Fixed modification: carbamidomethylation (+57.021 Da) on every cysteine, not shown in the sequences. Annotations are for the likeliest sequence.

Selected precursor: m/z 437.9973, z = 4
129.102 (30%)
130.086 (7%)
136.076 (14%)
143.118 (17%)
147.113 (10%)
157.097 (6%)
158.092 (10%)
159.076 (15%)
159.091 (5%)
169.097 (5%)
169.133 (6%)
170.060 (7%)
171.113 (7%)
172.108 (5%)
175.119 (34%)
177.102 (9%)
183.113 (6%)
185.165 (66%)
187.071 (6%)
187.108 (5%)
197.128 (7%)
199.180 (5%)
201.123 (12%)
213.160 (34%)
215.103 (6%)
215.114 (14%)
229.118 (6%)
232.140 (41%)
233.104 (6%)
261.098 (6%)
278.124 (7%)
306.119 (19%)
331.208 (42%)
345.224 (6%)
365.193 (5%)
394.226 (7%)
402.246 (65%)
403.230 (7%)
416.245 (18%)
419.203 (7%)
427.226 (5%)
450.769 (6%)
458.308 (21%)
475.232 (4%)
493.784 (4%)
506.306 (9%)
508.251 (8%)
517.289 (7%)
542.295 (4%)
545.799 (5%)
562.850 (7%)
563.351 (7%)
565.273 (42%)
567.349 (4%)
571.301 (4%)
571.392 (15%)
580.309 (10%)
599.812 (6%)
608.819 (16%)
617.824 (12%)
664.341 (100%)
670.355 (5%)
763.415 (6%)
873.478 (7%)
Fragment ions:
* 402.246 = y4
* 331.208 = y3
* 232.140 = y2
* 175.119 = y1
* 608.819 = b12-H2O++
* 215.114 = y2-NH3
* 617.824 = b12++
* 580.309 = b11-H2O++
* 158.092 = y1-NH3
* 394.226 = b7-H2O++
* 517.289 = b9++
* 403.230 = b7++
* 450.769 = b8-H2O++
* 545.799 = b10++
* 169.097 = b3-H2O++
* 567.349 = b5
Best candidate: KPELVHTLN[+0.9840]GSGLAVGR (confidence 95%)
Modifications: deamidation on N9 | Theoretical neutral mass: 1747.9581 Da | Precursor error: +1.1 ppm | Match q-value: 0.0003 | Stretches of unproven order: K1-V5, H6-T7, L8-N9, S11-G12

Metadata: Organism of origin: Aliivibrio salmonicida LFI1238. Conditions of this sample: strain: LFI1238; medium: minimal medium with 1% beta-chitin as sole carbon source; time: mid-exponential phase. Proteins were cut into peptides with trypsin. MS/MS on Q Exactive, fragmentation by HCD.